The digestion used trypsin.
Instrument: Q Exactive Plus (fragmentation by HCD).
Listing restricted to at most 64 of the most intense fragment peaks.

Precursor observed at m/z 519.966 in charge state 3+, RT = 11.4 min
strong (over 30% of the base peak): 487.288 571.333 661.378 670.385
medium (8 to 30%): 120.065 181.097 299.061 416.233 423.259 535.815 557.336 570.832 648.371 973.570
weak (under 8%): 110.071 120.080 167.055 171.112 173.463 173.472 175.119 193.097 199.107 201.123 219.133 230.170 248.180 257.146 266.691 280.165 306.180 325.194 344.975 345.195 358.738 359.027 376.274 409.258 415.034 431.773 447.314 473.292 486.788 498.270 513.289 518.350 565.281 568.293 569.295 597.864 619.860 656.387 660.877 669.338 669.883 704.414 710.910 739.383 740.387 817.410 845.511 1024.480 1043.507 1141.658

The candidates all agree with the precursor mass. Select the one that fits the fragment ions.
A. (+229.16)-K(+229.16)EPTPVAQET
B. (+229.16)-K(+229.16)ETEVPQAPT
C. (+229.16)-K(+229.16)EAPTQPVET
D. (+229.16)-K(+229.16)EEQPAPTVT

Option D.

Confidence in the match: 99%
Ion assignments:
mz,ion
120.065,y1
219.133,y2
358.738,b2^2
845.511,b3
423.259,b3^2
973.570,b4
487.288,b4^2
535.815,b5^2
1141.658,b6
571.333,b6^2
619.860,b7^2
670.385,b8^2
201.123,y2-18
661.378,b8-18^2
710.910,b9-18^2
171.112,int(PT-28)
181.097,int(PT-18)
199.107,int(PT)
230.170,cleaved tag